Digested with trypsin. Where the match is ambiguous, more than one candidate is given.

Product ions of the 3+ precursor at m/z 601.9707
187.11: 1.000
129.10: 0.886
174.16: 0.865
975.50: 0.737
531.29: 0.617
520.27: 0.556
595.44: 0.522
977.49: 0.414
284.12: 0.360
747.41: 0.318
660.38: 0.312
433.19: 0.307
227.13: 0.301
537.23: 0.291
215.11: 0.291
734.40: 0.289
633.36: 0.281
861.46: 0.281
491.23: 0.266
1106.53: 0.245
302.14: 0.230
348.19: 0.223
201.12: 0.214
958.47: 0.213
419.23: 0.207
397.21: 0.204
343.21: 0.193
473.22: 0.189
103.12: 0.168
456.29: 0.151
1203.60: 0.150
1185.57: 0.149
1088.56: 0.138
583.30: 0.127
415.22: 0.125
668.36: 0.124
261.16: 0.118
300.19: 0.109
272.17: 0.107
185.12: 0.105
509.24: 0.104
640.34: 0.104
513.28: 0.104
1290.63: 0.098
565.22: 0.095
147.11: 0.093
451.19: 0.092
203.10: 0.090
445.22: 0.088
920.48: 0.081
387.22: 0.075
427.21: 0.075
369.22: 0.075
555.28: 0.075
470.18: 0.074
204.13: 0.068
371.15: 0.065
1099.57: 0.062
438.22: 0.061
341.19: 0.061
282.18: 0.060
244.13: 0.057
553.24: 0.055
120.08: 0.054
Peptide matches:
1) DVSIVSPEGGETITASGGK (99%)
Elemental formula: C75H126N20O31
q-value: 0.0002
Observed mass: 1802.890 Da
Termini: one end was not made by the enzyme
Order not fixed by the main ion series: D1-S3, V5-S6, G9-E11
Ions assigned: y1-H2O (129.10); y1 (147.11); a2 (187.11); y2 (204.13); y3-NH3 (244.13); y3 (261.16); int VSI-H2O (282.18); b3-H2O (284.12); int VSI (300.19); b3 (302.14); y4 (348.19); int SPEG (371.15); a4 (387.22); b4-H2O (397.21); b4 (415.22); y5 (419.23); y6 (520.27); b6-H2O (583.30); y7 (633.36); y8 (734.40); y11 (977.49); y12 (1106.53); y13-H2O (1185.57); y13 (1203.60)